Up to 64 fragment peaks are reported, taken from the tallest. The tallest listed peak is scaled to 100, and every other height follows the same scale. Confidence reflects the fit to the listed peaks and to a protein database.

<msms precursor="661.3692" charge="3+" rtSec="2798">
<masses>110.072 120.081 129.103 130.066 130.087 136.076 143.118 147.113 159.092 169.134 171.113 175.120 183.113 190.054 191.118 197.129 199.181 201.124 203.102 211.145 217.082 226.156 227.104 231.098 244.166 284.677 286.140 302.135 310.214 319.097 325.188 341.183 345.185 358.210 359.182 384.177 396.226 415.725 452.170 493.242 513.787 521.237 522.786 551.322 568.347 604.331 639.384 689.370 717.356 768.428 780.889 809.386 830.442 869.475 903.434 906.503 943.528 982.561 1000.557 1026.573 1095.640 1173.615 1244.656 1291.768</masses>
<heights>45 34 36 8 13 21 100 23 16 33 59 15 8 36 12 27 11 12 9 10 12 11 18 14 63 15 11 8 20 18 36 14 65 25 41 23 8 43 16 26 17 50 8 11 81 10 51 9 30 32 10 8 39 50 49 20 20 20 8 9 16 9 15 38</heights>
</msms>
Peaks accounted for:
y1	147.113
y2	244.166
y3	358.210
y5	568.347
y5++	284.677
y6	639.384
y7	768.428
y8	869.475
y9	982.561
y10	1095.640
y12	1291.768
b9	1000.557
y1-H2O	129.103
y1-NH3	130.087
y2-H2O	226.156
y3-NH3	341.183
y5-NH3	551.322
TEA internal	302.135
PVL internal	310.214
PLN internal	325.188
APLN internal	396.226
immonium H	110.072
Call: VVPEEHPVLLTEAPLNPK (confidence 0.99)
Modified residues: none | Monoisotopic mass: 1981.0884 Da | Matched intensity: 38% | Bonds covered: 10 of 17 | Observed mass: 1981.086 Da

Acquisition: Proteolysis: trypsin. How were the ions fragmented? By HCD.